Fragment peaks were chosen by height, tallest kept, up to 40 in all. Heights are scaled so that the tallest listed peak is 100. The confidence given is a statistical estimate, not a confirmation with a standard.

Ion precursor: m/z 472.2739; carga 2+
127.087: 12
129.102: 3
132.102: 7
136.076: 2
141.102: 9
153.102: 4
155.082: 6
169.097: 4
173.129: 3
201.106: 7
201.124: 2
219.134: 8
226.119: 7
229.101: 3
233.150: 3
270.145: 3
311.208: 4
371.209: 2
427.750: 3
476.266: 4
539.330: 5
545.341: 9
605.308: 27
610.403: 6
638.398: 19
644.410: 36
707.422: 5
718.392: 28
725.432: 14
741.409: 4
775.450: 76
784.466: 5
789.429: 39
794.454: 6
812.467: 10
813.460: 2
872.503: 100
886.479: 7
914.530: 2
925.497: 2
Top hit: APMVRVGTL, 99%
PTMs: none
Chemical formula: C41H74N12O11S
Precursor mass error: +1.2 ppm
Share of listed intensity explained: 52%
Bonds covered: 6 of 8
Protein match: tRNA-dihydrouridine(20) synthase [NAD(P)+]-like (DUS2, Q9NX74)
Protein positions: 17-25
Assignments: {"y_1+": 132.102, "a_2+": 141.102, "b_2+": 169.097, "int PM-CO": 201.106, "int PM": 229.101, "y_2+": 233.150, "y_8-H2O++": 427.750, "y_5+": 545.341, "y_6+": 644.410, "y_7+": 775.450, "y_8+": 872.503}
Probably mixed in: GPAIERMGL (2+, m/z 472.26): b_2+ 155.082, b_3+ 226.119, y_4+ 476.266, y_5+ 605.308, y_6+ 718.392, y_7+ 789.429, y_8+ 886.479

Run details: Source species: Homo sapiens. The sample: material: primary tumor tissue (colon); clinical group: colorectal adenocarcinoma; extract: HLA class I peptides (W6/32 immunoprecipitation). No digest: the peptides were measured without adding a protease. Source instrument: Orbitrap Ascend.